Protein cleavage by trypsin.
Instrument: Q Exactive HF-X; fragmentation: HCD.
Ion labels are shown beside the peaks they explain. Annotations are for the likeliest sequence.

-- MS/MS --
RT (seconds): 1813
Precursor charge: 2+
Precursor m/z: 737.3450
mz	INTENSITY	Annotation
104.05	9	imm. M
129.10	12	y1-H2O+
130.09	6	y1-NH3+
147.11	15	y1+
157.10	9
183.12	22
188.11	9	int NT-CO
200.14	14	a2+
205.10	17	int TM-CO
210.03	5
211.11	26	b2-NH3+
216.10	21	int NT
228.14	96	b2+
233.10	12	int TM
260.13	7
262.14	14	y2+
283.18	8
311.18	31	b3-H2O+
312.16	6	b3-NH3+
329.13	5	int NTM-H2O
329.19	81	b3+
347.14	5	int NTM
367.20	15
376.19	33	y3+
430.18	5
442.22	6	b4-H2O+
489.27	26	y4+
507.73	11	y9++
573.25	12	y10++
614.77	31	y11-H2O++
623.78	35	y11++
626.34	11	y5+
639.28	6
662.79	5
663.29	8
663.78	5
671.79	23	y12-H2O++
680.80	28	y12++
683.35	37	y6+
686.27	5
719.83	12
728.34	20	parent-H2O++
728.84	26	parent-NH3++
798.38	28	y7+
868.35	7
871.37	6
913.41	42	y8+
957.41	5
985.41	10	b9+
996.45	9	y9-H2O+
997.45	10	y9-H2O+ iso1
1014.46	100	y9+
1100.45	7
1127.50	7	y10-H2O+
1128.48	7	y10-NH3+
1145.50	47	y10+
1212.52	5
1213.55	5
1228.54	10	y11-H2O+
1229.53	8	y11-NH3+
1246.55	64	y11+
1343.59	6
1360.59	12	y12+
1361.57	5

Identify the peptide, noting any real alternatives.
INTMTDDGHLNDK (very strong, 99%)